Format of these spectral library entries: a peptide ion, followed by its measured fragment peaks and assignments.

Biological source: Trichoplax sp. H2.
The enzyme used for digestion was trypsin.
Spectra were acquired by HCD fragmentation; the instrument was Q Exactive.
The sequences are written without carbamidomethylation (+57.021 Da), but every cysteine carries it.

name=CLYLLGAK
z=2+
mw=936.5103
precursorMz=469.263
m/z|Height (%)|Annotation
70.066|10|
72.081|13|
84.045|13|
84.081|15|imm(K-NH3)
86.097|100|imm(L/I)
88.040|5|
96.756|6|
101.071|6|
102.055|5|
120.081|55|
129.102|22|y1-H2O
130.086|7|y1-NH3
133.043|13|a1
136.076|18|imm(Y)
147.113|14|y1
155.118|6|
159.091|6|
161.038|5|
175.119|10|
183.113|7|
200.139|5|y2-H2O
229.100|9|
232.140|7|
233.164|21|
246.127|65|a2
249.160|6|internal LY-CO
261.159|7|
274.121|11|b2
275.171|14|y3
277.155|4|internal LY
351.184|5|
388.255|15|y4
417.218|3|
418.219|15|
437.183|4|b3
501.338|9|y5
547.262|17|
660.347|9|
664.402|23|y6
677.373|8|
Confidence: 99%